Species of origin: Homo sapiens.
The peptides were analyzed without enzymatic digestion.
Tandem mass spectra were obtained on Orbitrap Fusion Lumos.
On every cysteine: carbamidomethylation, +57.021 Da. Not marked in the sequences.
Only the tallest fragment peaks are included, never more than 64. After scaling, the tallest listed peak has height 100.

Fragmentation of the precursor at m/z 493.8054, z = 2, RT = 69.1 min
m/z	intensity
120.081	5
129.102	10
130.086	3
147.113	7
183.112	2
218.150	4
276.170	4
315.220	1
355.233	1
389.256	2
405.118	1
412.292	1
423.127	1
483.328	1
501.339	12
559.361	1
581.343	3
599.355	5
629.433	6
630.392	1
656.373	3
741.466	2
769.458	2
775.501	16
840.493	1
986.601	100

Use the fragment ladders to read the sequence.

The precursor is at m/z 493.8054, its charge is 2+, and its neutral mass is 985.596 Da.

y series, read from the C-terminus, beginning at water plus a proton (19.018):
y1 147.113: +128.095 = K
y2 218.150: +71.037 = A
y 501.339: +283.189 = an unread stretch
y 629.433: +128.094 = K
From: last y ion; to: whole peptide (MH+); difference: 357.17 = an unread stretch

Reading the b ions from the N-terminus, with a proton (1.007) as the start:
b 599.355: +598.348 = an unread stretch
b 656.373: +57.018 = G
b 769.458: +113.085 = L/I
b 840.493: +71.035 = A
Taking water and the last b ion from MH+ leaves 128.10 = K

Across the two ladders, b 599.355 to the complement of y 501.339: 113.08 = L/I

Partial sequence: {357.17}KLGLAK. I and L are not distinguished.

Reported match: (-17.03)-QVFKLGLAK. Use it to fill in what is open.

(-17.03)-QVF weighs 357.169, for the gap of 357.17.
Total: 985.596 Da calculated, 985.596 Da from the precursor.

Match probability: 99%
Identified fragments:
* 986.601 = parent
* 501.339 = y5
* 129.102 = y1-H2O
* 147.113 = y1
* 629.433 = y6
* 120.081 = immonium F
* 599.355 = b5
* 218.150 = y2
* 656.373 = b6
* 130.086 = y1-NH3
* 581.343 = b5-H2O
* 741.466 = a7
* 183.112 = a2
* 769.458 = b7
* 389.256 = internal-FKL
* 840.493 = b8
* 315.220 = y6++
* 412.292 = internal-KLGL
* 355.233 = internal-LGLA